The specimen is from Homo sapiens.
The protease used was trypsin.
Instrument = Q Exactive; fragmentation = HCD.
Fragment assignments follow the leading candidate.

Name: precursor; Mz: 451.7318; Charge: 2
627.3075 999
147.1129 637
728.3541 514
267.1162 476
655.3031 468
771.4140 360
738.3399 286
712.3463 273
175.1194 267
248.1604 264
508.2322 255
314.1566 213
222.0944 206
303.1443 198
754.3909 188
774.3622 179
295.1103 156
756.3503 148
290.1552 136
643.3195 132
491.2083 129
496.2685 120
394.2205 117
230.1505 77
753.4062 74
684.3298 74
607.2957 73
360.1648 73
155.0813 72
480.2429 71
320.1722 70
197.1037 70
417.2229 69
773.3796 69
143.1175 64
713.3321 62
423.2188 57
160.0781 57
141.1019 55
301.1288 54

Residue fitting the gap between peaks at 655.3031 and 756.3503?
Peak-to-peak difference 101.0472; matches threonine (T), residue mass 101.0477.

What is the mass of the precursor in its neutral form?
By the relation M = (m/z − 1.00728) × 2, M is 901.449 Da.

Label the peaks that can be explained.
147.11	y1
230.15	y2-H2O
248.16	y2
267.12	a2
295.11	b2
320.17	YR internal
423.22	a3
491.21	b4-NH3
508.23	b4
627.31	a5
655.30	b5
728.35	a6
738.34	b6-H2O
753.41	y6-H2O
754.39	y6-NH3
756.35	b6
771.41	y6

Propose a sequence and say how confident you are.
#1 MYRGFTK (confidence 95%)

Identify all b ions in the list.
b2, b4, b5 and b6.

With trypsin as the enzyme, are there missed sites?
The peptide has 1, after R3.